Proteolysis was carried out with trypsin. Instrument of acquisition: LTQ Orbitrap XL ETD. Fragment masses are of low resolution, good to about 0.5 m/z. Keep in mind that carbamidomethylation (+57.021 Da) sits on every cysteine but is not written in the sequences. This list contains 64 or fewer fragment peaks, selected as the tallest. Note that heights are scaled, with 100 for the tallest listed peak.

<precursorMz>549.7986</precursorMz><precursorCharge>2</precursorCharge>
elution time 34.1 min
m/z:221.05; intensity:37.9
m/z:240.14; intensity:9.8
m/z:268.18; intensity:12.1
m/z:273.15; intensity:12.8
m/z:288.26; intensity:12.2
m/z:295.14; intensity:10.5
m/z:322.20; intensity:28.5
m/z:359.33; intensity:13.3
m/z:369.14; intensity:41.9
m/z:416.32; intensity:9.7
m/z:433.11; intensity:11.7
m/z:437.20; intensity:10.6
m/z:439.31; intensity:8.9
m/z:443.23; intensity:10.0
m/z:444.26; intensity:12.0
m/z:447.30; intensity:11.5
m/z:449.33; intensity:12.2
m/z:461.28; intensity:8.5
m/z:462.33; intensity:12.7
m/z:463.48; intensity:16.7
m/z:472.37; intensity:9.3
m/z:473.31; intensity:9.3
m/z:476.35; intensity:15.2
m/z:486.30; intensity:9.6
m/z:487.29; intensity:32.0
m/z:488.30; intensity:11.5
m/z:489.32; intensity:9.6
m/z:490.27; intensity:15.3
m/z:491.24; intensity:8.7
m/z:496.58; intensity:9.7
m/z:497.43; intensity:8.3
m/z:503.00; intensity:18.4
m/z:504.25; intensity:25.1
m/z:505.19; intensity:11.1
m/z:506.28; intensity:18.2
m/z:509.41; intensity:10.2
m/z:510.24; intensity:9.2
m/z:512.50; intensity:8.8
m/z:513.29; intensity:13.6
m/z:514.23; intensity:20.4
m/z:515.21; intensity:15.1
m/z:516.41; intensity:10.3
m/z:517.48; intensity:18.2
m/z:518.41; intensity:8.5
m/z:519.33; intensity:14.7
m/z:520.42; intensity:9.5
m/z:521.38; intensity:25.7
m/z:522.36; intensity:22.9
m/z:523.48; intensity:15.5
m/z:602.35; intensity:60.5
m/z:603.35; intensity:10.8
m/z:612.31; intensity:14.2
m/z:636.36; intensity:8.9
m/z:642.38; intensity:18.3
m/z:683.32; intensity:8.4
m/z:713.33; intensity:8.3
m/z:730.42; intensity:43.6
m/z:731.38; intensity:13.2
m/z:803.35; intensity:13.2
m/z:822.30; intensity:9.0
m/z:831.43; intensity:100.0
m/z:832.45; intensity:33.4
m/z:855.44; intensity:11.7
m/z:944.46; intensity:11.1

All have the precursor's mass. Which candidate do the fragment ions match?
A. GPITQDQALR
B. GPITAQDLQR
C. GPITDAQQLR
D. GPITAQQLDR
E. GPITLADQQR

(A)
Matched b and y ions stand at 14 for A, 9 for B, 10 for C, 8 for D and 8 for E.

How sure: 99%
Assigned peaks: 240.14 = a(3)+, 268.18 = b(3)+, 288.26 = y(2)+, 359.33 = y(3)+, 369.14 = b(4)+, 416.32 = y(7)++, 487.29 = y(4)+, 488.30 = y(4)+ M+1, 521.38 = y(9)++, 602.35 = y(5)+, 603.35 = y(5)+ M+1, 612.31 = b(6)+, 713.33 = y(6)-NH3+, 730.42 = y(6)+, 731.38 = y(6)+ M+1, 831.43 = y(7)+, 832.45 = y(7)+ M+1, 944.46 = y(8)+